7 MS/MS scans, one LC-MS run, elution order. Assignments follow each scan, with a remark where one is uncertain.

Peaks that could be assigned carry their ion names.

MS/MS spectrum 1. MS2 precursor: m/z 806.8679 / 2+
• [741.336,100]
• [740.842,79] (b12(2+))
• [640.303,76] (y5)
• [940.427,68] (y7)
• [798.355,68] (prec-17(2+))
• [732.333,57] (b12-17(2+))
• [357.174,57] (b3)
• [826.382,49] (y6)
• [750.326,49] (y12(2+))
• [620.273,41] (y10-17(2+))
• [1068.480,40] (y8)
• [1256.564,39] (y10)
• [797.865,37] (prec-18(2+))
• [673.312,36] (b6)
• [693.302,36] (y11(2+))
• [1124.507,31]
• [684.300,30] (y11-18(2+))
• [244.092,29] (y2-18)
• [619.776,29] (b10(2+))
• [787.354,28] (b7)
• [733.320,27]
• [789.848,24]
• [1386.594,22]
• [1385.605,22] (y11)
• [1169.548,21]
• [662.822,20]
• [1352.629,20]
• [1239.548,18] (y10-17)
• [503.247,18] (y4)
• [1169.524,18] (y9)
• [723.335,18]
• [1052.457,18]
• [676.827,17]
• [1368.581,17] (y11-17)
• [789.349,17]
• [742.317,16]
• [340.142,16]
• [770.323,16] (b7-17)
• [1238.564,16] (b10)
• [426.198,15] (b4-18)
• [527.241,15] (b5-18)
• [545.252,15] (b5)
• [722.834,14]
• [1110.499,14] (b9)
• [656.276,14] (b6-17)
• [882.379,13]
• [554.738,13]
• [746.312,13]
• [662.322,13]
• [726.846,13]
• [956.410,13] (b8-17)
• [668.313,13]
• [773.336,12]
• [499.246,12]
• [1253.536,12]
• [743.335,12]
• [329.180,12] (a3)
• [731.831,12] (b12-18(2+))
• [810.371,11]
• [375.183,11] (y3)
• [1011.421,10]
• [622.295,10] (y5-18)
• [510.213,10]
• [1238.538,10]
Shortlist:
1) INESTQNWHQLEN (prob. 99%)
Modified residues: none; Theoretical neutral mass: 1611.7277 Da; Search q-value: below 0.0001; Source protein: Calponin-1 (CNN1, P51911); Specificity: one end was not made by the enzyme; Order not shown by the fragments: L11-E12

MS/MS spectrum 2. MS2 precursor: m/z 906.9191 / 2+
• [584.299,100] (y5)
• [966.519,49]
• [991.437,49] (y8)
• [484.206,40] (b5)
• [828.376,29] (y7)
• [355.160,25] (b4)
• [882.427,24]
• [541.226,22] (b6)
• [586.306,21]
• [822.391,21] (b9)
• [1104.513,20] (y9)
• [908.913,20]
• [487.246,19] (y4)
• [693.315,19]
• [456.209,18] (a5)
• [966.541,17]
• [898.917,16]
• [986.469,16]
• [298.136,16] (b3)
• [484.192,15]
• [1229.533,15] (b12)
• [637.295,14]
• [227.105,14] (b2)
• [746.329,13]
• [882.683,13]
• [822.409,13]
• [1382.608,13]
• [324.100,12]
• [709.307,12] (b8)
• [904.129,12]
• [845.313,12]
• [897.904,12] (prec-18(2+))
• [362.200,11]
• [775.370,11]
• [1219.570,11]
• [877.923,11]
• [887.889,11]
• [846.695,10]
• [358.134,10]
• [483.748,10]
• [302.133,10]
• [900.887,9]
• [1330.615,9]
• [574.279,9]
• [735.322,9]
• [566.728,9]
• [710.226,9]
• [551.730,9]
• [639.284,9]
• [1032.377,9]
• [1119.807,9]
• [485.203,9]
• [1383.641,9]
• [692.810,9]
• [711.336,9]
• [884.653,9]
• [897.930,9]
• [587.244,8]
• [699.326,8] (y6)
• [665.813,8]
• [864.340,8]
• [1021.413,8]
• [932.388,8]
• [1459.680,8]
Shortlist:
1) (+26)-EAAGEGPALYEDPPDQK (prob. 90%)
Modified residues: an acetaldehyde adduct on the N-terminus; Theoretical neutral mass: 1811.8214 Da; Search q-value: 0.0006; Source protein: DNA repair nuclease/redox regulator APEX1 (APEX1, P27695); Order not shown by the fragments: E1-A2, P7-A8, P14-K17

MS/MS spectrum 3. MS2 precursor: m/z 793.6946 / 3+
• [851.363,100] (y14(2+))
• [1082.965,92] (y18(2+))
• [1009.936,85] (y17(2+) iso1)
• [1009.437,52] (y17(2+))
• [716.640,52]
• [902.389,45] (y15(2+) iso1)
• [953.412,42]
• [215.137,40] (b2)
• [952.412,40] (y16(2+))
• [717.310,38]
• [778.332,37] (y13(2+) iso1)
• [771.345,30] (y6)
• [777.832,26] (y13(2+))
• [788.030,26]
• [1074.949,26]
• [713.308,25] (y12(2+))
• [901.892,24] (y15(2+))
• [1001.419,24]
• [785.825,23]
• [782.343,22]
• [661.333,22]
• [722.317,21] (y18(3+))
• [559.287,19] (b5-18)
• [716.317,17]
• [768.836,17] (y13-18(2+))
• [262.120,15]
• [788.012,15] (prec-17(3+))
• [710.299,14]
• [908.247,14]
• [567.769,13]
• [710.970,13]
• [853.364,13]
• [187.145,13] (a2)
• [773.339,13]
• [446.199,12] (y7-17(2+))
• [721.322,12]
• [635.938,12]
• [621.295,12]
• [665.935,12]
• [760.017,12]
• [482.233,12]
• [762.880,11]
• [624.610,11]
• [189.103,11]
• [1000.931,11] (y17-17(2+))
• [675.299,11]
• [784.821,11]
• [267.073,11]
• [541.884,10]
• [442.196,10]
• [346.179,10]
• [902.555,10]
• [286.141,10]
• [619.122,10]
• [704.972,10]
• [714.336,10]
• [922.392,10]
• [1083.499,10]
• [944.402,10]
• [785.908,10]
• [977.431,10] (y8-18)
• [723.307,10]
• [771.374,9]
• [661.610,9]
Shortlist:
1) TLFNTTFETEEASHHEAC(cam)VR (prob. 90%)
Modified residues: carbamidomethylation on C18; Theoretical neutral mass: 2378.0597 Da; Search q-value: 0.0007; Source protein: Septin-8 (SEPTIN8, Q92599); Specificity: one end was not made by the enzyme; Order not shown by the fragments: T1-L2, T9-H14, H15-R20

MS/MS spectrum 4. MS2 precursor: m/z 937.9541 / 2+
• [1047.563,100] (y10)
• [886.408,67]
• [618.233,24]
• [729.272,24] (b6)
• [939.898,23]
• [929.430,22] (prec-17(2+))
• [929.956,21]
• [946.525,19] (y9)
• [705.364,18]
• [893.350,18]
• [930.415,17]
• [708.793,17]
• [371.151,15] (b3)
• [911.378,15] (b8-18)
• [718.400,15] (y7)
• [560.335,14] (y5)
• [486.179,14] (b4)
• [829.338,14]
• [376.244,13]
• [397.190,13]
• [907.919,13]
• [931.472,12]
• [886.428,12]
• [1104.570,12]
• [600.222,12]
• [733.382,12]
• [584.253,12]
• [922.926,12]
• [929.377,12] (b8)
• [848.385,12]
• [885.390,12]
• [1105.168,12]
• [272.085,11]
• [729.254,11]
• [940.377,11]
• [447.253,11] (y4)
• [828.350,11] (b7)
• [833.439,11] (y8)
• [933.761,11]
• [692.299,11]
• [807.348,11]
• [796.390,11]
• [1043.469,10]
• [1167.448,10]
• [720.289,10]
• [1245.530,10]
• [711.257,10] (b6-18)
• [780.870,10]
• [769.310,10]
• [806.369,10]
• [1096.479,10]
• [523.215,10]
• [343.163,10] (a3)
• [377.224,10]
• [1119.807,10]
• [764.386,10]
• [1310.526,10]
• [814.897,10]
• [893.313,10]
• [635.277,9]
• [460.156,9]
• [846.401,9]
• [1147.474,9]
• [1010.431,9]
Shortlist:
1) (+26)-DQTDDQVTIDSALATQK (prob. 85%)
2) none of these (prob. 15%)
Modified residues: an acetaldehyde adduct on the N-terminus; Theoretical neutral mass: 1873.8905 Da; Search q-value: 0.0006; Source protein: Isocitrate dehydrogenase [NADP], mitochondrial (IDH2, P48735); Order not shown by the fragments: D1-T3, D5-Q6, S11-A12, A14-K17

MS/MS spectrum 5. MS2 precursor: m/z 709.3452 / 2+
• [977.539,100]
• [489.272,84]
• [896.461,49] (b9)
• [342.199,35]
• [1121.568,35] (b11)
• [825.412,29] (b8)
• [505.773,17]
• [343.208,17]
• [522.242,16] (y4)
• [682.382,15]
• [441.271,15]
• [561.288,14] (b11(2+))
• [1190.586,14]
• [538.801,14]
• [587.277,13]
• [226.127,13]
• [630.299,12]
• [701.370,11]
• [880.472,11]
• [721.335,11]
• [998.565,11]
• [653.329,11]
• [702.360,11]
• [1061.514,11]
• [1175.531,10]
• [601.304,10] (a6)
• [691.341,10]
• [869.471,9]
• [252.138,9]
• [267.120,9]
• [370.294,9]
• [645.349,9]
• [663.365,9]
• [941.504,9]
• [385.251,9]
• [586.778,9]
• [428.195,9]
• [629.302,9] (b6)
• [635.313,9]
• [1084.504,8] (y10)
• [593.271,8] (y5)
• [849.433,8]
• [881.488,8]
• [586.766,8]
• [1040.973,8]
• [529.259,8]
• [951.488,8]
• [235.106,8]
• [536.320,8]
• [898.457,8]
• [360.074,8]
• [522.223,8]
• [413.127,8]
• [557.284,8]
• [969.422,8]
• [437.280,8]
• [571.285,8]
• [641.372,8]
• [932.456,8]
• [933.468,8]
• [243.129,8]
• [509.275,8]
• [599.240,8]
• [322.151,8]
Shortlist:
1) YGLSAHPVAPQMF (prob. 70%)
2) none of these (prob. 30%)

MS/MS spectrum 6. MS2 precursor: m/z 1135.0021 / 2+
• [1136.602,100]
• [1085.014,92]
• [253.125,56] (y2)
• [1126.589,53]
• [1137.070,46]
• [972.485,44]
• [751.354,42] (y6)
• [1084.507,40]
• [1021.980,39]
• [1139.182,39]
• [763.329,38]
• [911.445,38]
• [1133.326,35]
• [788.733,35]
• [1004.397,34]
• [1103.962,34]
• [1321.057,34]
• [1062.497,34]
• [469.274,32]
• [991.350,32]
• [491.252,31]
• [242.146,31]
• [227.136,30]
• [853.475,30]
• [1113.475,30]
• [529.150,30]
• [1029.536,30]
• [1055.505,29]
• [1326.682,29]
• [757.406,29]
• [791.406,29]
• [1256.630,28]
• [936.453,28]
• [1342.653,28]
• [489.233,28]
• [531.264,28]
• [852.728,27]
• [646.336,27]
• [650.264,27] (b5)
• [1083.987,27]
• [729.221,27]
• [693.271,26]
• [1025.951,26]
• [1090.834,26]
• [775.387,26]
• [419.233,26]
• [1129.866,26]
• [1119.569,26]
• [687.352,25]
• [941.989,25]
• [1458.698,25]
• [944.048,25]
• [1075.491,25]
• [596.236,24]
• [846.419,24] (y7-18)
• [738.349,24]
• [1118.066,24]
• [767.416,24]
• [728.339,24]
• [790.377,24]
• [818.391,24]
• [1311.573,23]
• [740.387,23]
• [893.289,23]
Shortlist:
1) FSDHYYGTGETFLYTFSPH (prob. 40%)
2) none of these (prob. 60%)

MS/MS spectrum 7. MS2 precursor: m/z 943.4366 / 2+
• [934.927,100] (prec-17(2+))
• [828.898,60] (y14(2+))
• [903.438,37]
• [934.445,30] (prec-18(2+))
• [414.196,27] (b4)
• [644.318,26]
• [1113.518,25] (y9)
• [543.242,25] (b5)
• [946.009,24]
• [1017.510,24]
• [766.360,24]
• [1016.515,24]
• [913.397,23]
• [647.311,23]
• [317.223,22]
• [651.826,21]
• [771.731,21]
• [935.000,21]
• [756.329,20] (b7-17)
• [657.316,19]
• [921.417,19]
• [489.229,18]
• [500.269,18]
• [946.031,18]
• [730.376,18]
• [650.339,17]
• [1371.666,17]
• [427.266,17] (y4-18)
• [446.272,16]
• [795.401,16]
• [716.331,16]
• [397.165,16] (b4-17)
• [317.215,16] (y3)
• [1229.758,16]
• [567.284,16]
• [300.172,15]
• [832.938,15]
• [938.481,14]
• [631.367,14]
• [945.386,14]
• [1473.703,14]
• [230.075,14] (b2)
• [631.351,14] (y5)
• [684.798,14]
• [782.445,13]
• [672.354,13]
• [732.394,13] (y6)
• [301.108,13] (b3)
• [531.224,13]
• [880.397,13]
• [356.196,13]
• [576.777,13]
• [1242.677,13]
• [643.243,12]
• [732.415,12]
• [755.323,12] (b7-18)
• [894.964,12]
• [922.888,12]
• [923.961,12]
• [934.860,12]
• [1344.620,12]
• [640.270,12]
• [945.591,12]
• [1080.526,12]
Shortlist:
1) NDALEMVEETTWQGLK + a sodium ion in place of a proton (+21.982 Da) (site open) (prob. 40%)
2) none of these (prob. 60%)

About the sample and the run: Sample: Homo sapiens. Sample details: material: esophagogastric junction tissue. enzyme=trypsin. Data acquired on autoflex.